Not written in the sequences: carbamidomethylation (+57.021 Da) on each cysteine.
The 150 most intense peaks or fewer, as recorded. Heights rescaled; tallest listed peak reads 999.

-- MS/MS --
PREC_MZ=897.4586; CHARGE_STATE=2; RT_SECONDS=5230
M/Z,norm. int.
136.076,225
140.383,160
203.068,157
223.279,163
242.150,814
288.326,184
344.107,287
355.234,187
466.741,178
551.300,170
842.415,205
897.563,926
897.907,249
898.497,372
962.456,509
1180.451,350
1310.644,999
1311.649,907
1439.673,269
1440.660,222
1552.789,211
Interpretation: LQLEPEELYQTFQR, high
Precursor error: +1.7 ppm
Explained intensity: 51%
Protein: Elongation factor 2 (EEF2, P13639)
Protein positions: 167-180
Protein's organism: Homo sapiens
Cleavage: one end was not made by the enzyme
Order not fixed by the main ion series: L1-Q2, P5-L8, Y9-Q10, T11-R14
Fragment matches: 551.300 = y4; 842.415 = y6; 1310.644 = y10; 1439.673 = y11; 1552.789 = y12; 242.150 = b2; 355.234 = b3; 136.076 = immonium Y; 1311.649 = y10 isotope

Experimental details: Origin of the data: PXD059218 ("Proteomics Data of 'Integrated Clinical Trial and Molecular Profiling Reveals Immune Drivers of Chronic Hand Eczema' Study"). Source species: Homo sapiens. This study profiled chronic hand eczema patients and ran a placebo-controlled trial of dupilumab over 16 weeks. Shotgun proteomics was done on lesional skin biopsies at baseline and week 16, and on serum from patients and healthy donors. Sample details: material: skin. Peptides were generated by digestion with trypsin. Acquisition: HCD on Orbitrap Exploris 480.